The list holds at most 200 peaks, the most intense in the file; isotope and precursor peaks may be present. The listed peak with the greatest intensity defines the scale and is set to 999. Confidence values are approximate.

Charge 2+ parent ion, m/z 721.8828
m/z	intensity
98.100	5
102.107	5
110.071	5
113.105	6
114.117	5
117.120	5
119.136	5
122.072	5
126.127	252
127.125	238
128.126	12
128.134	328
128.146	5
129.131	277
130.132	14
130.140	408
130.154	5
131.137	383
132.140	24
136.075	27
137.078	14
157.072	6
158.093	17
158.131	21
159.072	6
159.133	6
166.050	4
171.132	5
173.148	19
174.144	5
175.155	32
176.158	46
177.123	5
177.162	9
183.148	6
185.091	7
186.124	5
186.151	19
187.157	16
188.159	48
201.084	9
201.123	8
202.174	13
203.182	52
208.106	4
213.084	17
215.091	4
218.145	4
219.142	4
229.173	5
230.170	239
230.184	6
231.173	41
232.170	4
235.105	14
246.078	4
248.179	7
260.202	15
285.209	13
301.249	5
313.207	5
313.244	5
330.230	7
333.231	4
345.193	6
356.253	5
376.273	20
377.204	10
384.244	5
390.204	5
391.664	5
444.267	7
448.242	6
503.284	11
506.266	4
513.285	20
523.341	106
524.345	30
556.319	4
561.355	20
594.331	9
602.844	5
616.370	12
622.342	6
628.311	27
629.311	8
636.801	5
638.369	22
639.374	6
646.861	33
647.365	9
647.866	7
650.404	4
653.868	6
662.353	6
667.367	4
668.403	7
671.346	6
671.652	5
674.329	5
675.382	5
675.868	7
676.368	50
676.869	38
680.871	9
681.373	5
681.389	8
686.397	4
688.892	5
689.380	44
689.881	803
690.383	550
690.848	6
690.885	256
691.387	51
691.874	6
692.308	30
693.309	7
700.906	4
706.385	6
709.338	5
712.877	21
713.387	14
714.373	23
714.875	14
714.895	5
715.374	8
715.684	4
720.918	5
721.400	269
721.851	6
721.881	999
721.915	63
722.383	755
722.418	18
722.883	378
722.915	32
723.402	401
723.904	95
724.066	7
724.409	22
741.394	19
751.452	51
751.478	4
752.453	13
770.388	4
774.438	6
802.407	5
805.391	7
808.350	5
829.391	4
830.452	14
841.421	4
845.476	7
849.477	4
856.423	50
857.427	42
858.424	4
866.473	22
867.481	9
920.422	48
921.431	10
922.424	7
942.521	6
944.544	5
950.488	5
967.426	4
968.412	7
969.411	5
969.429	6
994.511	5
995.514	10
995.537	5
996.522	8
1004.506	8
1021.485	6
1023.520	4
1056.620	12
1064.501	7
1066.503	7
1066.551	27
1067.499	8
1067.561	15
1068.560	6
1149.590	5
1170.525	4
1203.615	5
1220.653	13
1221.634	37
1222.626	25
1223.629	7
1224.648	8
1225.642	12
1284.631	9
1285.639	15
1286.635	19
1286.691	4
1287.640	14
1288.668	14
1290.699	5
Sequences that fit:
1) [TMT6plex]-M[Oxidation]AEDIDFK[TMT6plex] 0.99
Modified residues: a TMT 6/10/11-plex tag on the N-terminus, oxidation on M1 and a TMT 6/10/11-plex tag on K8
Calculated monoisotopic mass: 1441.7529 Da
Precursor error: -1.3 ppm
Share of listed intensity explained: 74%
Bond coverage: 7 of 7
Observed mass: 1441.751 Da
Ion assignments: y1 (376.27); y2 (523.34); y3 (638.37); y4 (751.45); y5 (866.47); y6 (995.51); y7 (1066.55); b1 (377.20); b2 (448.24); b4 (692.31); b5 (805.39); b6 (920.42); b7 (1067.50); b2-CH4SO (384.24); b3-CH4SO (513.29); b4-CH4SO (628.31); b5-CH4SO (741.39); b6-CH4SO (856.42); prec-CH4SO^2 (689.88); prec-H2O^2 (712.88); prec^2 (721.88); cleaved tag (230.17); reporter ion (126.13); reporter ion (127.13); reporter ion (128.13); reporter ion (128.13); reporter ion (129.13); reporter ion (130.13); reporter ion (130.14); reporter ion (131.14); reporter ion isotope (132.14); cleaved tag isotope (231.17); y2 isotope (524.35); b4-CH4SO isotope (629.31); y3 isotope (639.37); prec-CH4SO^2 isotope (690.38); prec-CH4SO^2 2nd isotope (690.89); prec-CH4SO^2 3rd isotope (691.39); b4 isotope (693.31); prec^2 isotope (722.38); prec^2 2nd isotope (722.88); y4 isotope (752.45); b6-CH4SO isotope (857.43); b6-CH4SO 2nd isotope (858.42); y5 isotope (867.48); b6 isotope (921.43); y6 isotope (996.52); y7 isotope (1067.56); y7 2nd isotope (1068.56)

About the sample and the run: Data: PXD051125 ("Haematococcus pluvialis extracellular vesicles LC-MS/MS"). EVs isolated from culture medium; proteins extracted with an exosome protein kit, reduced with DTT, alkylated with iodoacetamide, trypsin digested, C18 desalted, TMT labelled, HPLC fractionated, LC-MS/MS, MaxQuant. The sample: organism: Haematococcus pluvialis; material: extracellular vesicles from culture medium; treatment: high light (350 µmol/m2/s) and sodium acetate (45 mM) stress; extract: exosome protein extraction kit, tryptic peptides; method: TMT labelling, HPLC fractionation, LC-MS/MS. Enzymatic digestion was performed using trypsin.